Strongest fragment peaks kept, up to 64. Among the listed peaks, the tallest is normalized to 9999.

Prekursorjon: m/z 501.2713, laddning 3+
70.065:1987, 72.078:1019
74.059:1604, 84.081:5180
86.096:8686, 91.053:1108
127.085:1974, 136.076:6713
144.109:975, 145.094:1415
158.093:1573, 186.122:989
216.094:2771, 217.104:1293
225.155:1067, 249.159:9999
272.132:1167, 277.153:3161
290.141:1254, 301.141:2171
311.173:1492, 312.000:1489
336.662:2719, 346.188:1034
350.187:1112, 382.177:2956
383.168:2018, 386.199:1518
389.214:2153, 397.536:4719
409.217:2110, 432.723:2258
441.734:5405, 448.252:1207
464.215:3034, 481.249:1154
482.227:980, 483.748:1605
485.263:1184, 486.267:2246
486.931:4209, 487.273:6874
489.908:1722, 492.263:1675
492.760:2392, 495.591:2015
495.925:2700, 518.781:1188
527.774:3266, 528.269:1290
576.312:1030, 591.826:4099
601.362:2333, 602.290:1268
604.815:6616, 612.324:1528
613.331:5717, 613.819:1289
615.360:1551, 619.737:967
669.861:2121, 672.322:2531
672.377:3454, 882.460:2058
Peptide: YIK(carb)ATPIAHTMGR (confidence 0.90)
Modifications: carbamylation on K3 | Elemental formula: C66H108N20O18S | Calculated mass: 1500.7871 Da | Cleavages seen: 6 of 12 | From protein: Small ribosomal subunit protein uS7 (rps7, I3R1G8) | Location: 43-55
Explained peaks: {"a2": 249.159, "Imm-L/I": 86.096, "Imm-Y": 136.076, "y11-NH3++": 604.815, "y11++": 613.331, "y8++": 441.734, "y10++": 527.774, "b2": 277.153, "y6++": 336.662, "prec-NH3+++ isotope": 495.925, "y6": 672.322, "y8-H2O++": 432.723, "y12++": 669.861, "y11+++": 409.217, "y8": 882.460, "prec-NH3+++": 495.591, "Imm-P": 70.065, "y9++": 492.263, "y9-NH3++": 483.748, "Imm-T": 74.059, "y1-NH3": 158.093, "b3": 448.252}

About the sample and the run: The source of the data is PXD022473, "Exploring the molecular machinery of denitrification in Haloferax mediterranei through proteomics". Sample species: Haloferax mediterranei ATCC 33500. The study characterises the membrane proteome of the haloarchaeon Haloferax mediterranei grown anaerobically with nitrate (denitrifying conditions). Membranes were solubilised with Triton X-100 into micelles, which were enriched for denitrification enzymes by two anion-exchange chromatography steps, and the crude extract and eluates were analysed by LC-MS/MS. Experimental condition: strain: R-4 (ATCC 33500); material: membrane fraction (detergent micelles); genotype: wild type; treatment: anaerobic with 50 mM nitrate (denitrifying); time: 6 days anaerobic incubation; medium: 20% salt water with 0.5% yeast extract; extract: Triton X-100 solubilised membrane proteins; method: reversed-phase peptide LC, positive ESI QTOF, Auto MS/MS. The sample was digested using trypsin. Fragment ions were generated by CID.